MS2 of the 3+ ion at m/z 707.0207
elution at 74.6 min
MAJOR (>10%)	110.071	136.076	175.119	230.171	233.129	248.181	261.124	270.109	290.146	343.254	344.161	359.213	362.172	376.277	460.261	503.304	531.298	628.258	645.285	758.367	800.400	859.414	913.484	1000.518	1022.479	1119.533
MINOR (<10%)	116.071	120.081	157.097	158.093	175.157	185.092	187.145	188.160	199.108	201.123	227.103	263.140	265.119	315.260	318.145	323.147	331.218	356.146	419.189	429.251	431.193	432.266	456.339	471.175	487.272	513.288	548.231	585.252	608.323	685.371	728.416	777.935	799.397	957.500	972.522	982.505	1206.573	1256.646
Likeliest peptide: [TMT6plex]-ETAPGDISPYTIPEEDR
Probability: 99%
Chemical formula: C89[13C]4H144N21[15N]O34
Error: +3.9 ppm
Matched intensity: 81%
Backbone bonds with an ion: 15 of 16
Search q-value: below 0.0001
From protein: Importin-7 (IPO7, O95373)
Residues: 72-88
Species: Homo sapiens
Neutral mass: 2118.040 Da
Peak identities: b6 800.400, b3 531.298, y5 645.285, tag ion 230.171, y1 175.119, internal PGD 270.109, y9 1119.533, internal PY-CO 233.129, b2 460.261, y7 859.414, internal PYT-H2O 344.161, imm Y 136.076, b1 359.213, a3 503.304, internal PYT 362.172, internal PY 261.124, y5-NH3 628.258, y2 290.146, y8 1022.479, y6 758.367, b8 1000.518, b7 913.484, y3 419.189, b8-H2O 982.505, internal PE 227.103, b5 685.371, internal IS 201.123, internal PEE 356.146, y1-NH3 158.093, a1 331.218, internal PEED 471.175, internal SP 185.092, y10 1206.573, internal PE-CO 199.108, internal SP-CO 157.097, y4 548.231, y5++ 323.147, a2 432.266, b3-H2O 513.288, a8 972.522, internal YT 265.119

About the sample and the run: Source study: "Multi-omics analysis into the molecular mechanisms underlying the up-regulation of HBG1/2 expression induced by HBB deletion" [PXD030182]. This sample is of Homo sapiens origin. Recorded for this sample: strain: HUDEP2; material: cells; mixed conditions: wild type and HBB knockout. Proteins were subjected to digestion with trypsin. Data were collected with HCD fragmentation on LTQ Orbitrap.